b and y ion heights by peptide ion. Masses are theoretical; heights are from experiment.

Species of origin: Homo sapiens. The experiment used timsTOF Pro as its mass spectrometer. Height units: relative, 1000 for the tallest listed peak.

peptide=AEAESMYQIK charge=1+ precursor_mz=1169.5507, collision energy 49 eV
388.2554 | 694 = y(3)
401.1667 | 628 = b(4)
551.3188 | 686 = y(4)
619.2392 | 727 = b(6)
682.3593 | 1000 = y(5)
769.3913 | 793 = y(6)
782.3026 | 760 = b(7)
898.4339 | 165 = y(7)
910.3611 | 545 = b(8)
969.4710 | 446 = y(8)
1023.4452 | 636 = b(9)

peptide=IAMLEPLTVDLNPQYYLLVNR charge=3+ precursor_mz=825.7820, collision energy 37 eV
388.2303 | 441 = y(3)
501.3144 | 692 = y(4)
558.2956 | 441 = b(5)
583.3218 | 727 = y(9)^2
614.3984 | 503 = y(5)
640.3433 | 783 = y(10)^2
754.3988 | 1000 = y(12)^2
777.4617 | 755 = y(6)
940.5251 | 357 = y(7)
959.5253 | 560 = y(16)^2
968.5485 | 469 = b(9)
1083.5754 | 650 = b(10)
1165.6365 | 350 = y(9)
1196.6595 | 413 = b(11)
1392.7634 | 266 = y(11)

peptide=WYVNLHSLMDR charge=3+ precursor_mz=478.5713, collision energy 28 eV
290.1459 | 222 = y(2)
350.1499 | 147 = b(2)
379.6843 | 122 = y(6)^2
421.1864 | 126 = y(3)
436.2263 | 216 = y(7)^2
493.2478 | 207 = y(8)^2
534.2704 | 537 = y(4)
542.7820 | 215 = y(9)^2
621.3025 | 1000 = y(5)
624.3137 | 287 = y(10)^2
676.3453 | 119 = b(5)
758.3614 | 392 = y(6)
871.4454 | 113 = y(7)
985.4884 | 215 = y(8)

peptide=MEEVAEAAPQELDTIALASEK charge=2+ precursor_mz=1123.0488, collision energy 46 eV
489.2014 | 1000 = b(4)
547.3086 | 882 = y(5)
618.3457 | 433 = y(6)
689.2811 | 677 = b(6)
760.3182 | 536 = b(7)
831.3553 | 897 = b(8)
832.4775 | 339 = y(8)
1189.6311 | 708 = y(11)
1414.7424 | 567 = y(13)

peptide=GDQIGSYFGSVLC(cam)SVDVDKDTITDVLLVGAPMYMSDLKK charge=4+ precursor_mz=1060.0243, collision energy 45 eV
471.2198 | 737 = b(5)
556.7776 | 873 = y(9)^2
558.2518 | 585 = b(6)
670.3411 | 1000 = y(12)^2
721.3151 | 534 = b(7)
925.4050 | 559 = b(9)
1240.6064 | 195 = y(11)
1276.6711 | 669 = y(23)^2
1287.0892 | 542 = b(24)^2
1339.6748 | 788 = y(12)
1452.7589 | 627 = y(13)

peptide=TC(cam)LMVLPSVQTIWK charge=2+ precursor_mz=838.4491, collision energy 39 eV
262.0856 | 569 = b(2)
375.1697 | 562 = b(3)
506.2101 | 1000 = b(4)
547.3239 | 657 = y(4)
605.2786 | 664 = b(5)
718.3626 | 423 = b(6)
774.4509 | 767 = y(6)
861.4829 | 745 = y(7)
958.5356 | 913 = y(8)
1071.6198 | 781 = y(9)
1170.6881 | 438 = y(10)
1301.7286 | 474 = y(11)

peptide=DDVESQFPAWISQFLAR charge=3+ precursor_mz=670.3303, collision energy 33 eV
506.3085 | 660 = y(4)
634.3671 | 1000 = y(5)
674.2628 | 610 = b(6)
721.3992 | 680 = y(6)
821.3312 | 960 = b(7)
834.4832 | 640 = y(7)
1020.5625 | 410 = y(8)
1175.5004 | 650 = b(10)
1188.6525 | 830 = y(10)

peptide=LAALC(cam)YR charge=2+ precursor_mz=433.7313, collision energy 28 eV
256.1656 | 367 = b(3)
498.2129 | 461 = y(3)
611.2970 | 939 = y(4)
682.3341 | 483 = y(5)
753.3712 | 1000 = y(6)

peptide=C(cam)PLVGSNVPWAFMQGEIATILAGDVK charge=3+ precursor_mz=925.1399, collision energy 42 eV
602.3508 | 685 = y(6)
715.4349 | 517 = y(7)
827.4080 | 651 = b(8)
887.5197 | 523 = y(9)
925.4795 | 1000 = y(17)^2
1129.6464 | 181 = y(11)
1181.5771 | 315 = b(11)
1186.6677 | 134 = y(12)
1592.8352 | 477 = y(15)